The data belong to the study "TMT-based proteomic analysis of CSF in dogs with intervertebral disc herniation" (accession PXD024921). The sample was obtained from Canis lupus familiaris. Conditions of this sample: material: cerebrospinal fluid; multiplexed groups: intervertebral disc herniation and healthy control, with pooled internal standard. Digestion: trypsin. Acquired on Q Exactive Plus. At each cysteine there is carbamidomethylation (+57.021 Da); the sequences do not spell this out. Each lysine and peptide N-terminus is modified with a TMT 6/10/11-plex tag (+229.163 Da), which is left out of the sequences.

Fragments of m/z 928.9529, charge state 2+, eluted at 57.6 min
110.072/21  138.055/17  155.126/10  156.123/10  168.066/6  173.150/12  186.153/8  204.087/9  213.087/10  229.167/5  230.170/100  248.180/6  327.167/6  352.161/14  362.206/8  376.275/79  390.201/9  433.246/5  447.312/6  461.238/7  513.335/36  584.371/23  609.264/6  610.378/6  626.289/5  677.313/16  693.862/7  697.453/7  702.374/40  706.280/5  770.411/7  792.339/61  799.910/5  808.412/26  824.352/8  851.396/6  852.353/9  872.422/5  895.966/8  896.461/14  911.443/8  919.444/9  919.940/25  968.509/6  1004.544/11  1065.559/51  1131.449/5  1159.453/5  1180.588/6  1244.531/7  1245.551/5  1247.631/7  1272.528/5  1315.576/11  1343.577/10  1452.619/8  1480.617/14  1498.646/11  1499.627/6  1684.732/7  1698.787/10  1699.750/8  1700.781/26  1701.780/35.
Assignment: CATDDPPTCYAK - 0.99
Formula: C73[13C]8H127N17[15N]2O26S2; Monoisotopic mass: 1855.8850 Da; Mass error: +3.4 ppm; Share of listed intensity explained: 42%; Bond coverage: 9 of 11; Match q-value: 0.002; Organism: Canis lupus; Termini: one end was not made by the enzyme; Order not shown by the fragments: T3-D4, P7-T8
Annotated peaks: 230.170 tag ion, 362.206 a1+, 376.275 y1+, 390.201 b1+, 433.246 a2+, 447.312 y2+, 461.238 b2+, 610.378 y3+, 677.313 b4+, 770.411 y4+, 792.339 b5+, 919.940 parent-H2O++, 968.509 y6+, 1065.559 y7+, 1180.588 y8+